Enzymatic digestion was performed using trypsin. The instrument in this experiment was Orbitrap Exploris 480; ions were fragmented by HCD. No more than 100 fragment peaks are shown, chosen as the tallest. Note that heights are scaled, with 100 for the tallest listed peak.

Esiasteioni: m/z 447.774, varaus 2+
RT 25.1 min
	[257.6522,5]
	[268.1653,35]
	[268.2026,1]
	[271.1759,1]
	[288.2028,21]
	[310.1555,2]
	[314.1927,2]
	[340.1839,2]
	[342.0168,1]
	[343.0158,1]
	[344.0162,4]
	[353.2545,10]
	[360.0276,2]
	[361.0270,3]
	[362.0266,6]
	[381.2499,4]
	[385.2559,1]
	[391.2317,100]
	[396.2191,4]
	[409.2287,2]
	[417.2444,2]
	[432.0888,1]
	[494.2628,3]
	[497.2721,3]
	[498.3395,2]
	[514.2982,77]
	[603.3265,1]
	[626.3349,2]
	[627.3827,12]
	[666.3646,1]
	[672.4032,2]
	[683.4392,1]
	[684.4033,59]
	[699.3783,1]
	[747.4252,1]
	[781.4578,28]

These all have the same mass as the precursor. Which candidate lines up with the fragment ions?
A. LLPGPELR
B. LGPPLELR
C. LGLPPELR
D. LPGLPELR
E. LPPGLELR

It's D: LPGLPELR. The number of matched b and y ions is 7 for A, 7 for B, 7 for C, 11 for D and 5 for E.

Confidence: high
Assignments: 391.23 [y7^2], 514.30 [y4], 684.40 [y6], 268.17 [b3], 781.46 [y7], 288.20 [y2], 627.38 [y5], 353.25 [a4], 257.65 [y4^2], 381.25 [b4], 494.26 [internal-PGLPE], 497.27 [y4-17], 417.24 [y3], 314.19 [y5^2], 340.18 [internal-LPE], 271.18 [y2-17]